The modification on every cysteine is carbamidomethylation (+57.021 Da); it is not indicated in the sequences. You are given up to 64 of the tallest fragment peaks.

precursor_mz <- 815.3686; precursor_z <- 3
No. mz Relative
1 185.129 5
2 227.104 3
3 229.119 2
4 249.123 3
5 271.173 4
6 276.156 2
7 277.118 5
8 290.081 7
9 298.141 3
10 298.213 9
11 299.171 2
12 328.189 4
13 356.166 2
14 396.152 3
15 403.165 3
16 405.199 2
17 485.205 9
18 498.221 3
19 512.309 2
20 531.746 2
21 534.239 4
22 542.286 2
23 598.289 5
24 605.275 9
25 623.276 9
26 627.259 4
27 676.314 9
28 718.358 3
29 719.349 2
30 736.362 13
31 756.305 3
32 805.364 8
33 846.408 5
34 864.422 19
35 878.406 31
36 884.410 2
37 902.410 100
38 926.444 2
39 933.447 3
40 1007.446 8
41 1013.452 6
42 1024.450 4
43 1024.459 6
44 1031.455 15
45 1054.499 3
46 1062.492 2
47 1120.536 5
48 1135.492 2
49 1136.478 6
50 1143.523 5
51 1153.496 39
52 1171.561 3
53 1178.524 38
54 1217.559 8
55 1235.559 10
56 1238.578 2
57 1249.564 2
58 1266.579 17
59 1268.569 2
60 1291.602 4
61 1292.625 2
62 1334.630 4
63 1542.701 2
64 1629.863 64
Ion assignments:
int EP	227.104
int FE-CO	249.123
y(2)+	276.156
int FE	277.118
int CE	290.081
int PEA	298.141
b(3)+	396.152
int CEI	403.165
y(3)+	405.199
int PEAAE	498.221
y(4)+	534.239
y(5)+	605.275
b(5)+	623.276
int PEAAEE	627.259
y(6)+	676.314
b(6)-H2O+	718.358
b(6)+	736.362
y(7)+	805.364
b(7)-H2O+	846.408
b(7)+	864.422
y(8)-H2O+	884.410
y(8)+	902.410
y(9)-H2O+	1013.452
b(8)+	1024.450
y(9)+	1031.455
b(9)-H2O+	1135.492
b(9)-NH3+	1136.478
b(9)+	1153.496
y(10)+	1178.524
a(10)+	1238.578
b(10)-NH3+	1249.564
b(10)+	1266.579
y(11)+	1291.602
b(12)+	1542.701
Plausible peptides: {"EEHLNIQCEIFEPEAAEEEK": 0.99}
Chemical formula: C104H158N26O40S; Theoretical neutral mass: 2443.0849 Da; Intensity explained: 62%; Backbone bonds with an ion: 15 of 19; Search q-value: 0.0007; Organism: Danio rerio; Measured neutral mass: 2443.084 Da; Order not fixed by the main ion series: E1-H3, L4-N5, E19-K20

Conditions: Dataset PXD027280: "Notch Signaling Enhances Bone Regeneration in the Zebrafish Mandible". The sample under study is from Danio rerio. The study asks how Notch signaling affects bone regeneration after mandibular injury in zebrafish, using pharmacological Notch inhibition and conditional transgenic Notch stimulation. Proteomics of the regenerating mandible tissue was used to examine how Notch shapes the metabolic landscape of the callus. Experimental condition: material: regenerating mandible tissue. The digesting enzyme was trypsin. Source instrument: Q Exactive HF. These are deconvoluted peaks, so an ion of higher charge, the precursor included, can appear at its 1+ m/z.